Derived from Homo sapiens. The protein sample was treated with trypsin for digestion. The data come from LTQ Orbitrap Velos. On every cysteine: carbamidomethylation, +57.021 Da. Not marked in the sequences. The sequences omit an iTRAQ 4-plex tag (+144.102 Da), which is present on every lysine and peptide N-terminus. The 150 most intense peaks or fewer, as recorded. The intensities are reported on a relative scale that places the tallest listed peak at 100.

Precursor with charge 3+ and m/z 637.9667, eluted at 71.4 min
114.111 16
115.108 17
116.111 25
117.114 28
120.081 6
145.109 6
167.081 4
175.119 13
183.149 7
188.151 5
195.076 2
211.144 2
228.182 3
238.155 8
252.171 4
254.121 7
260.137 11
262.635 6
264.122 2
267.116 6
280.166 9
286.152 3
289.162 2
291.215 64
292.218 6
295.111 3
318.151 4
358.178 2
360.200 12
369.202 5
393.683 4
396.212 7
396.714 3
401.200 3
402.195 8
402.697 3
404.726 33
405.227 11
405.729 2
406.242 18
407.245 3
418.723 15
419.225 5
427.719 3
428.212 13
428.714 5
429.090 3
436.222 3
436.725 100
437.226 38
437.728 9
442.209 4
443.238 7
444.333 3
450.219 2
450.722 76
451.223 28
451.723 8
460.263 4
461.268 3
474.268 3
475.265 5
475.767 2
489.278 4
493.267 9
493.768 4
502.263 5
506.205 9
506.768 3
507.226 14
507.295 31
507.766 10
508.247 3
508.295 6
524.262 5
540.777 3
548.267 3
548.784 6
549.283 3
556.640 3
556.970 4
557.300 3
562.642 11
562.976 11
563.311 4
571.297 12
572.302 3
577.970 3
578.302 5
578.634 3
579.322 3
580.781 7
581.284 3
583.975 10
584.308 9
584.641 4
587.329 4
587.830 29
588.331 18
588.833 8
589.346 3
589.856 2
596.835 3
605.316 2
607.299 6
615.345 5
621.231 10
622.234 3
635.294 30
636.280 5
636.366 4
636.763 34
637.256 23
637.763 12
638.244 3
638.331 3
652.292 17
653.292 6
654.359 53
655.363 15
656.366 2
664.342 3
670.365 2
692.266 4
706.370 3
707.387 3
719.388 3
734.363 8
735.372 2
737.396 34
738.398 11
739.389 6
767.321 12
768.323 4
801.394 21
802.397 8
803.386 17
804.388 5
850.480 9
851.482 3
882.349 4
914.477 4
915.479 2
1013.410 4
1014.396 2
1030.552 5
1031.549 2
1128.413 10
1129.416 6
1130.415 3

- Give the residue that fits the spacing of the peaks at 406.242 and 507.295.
  The separation is 101.053, consistent with threonine (T) at residue mass 101.048.

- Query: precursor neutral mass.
  1910.878 Da; that is (m/z − 1.00728) times 3.

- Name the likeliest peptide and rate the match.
  1. GSAM(ox)QVS(ph)PLM(ox)FTDK, probability 99%

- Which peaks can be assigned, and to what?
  [(291.215, "y1 +K"), (406.242, "y2 +D"), (507.295, "y3 +T"), (654.359, "y4 +F"), (801.394, "y5 +M(ox)"), (401.200, "y5^2+"), (914.477, "y6 +L"), (289.162, "b2 +GS"), (360.200, "b3 +A"), (635.294, "b5 +M(ox)Q"), (734.363, "b6 +V"), (489.278, "y3-H2O"), (737.396, "y5-CH4SO"), (369.202, "y5-CH4SO^2+"), (850.480, "y6-CH4SO"), (540.777, "y8-H3PO4^2+"), (443.238, "b4-CH4SO"), (571.297, "b5-CH4SO"), (670.365, "b6-CH4SO"), (803.386, "b7-H3PO4"), (607.299, "a5"), (706.370, "a6"), (358.178, "PLM(ox) internal"), (120.081, "Imm-F"), (145.109, "tag ion"), (114.111, "reporter ion"), (115.108, "reporter ion"), (116.111, "reporter ion"), (117.114, "reporter ion"), (292.218, "y1 13C"), (407.245, "y2 13C"), (508.295, "y3 13C"), (572.302, "b5-CH4SO 13C"), (655.363, "y4 13C"), (656.366, "y4 13C2"), (735.372, "b6 13C"), (738.398, "y5-CH4SO 13C"), (802.397, "y5 13C"), (804.388, "b7-H3PO4 13C"), (851.482, "y6-CH4SO 13C"), (915.479, "y6 13C")]

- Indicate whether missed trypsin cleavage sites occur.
  It has none.

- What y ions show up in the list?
  y1, y2, y3, y4, y5 and y6.

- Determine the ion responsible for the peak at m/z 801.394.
  The identity of the m/z 801.394 peak is y5: the last 5 residues (MFTDK), charge 1+.

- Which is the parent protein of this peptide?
  Lipopolysaccharide-responsive and beige-like anchor protein (LRBA, P50851), residues 2490 to 2503.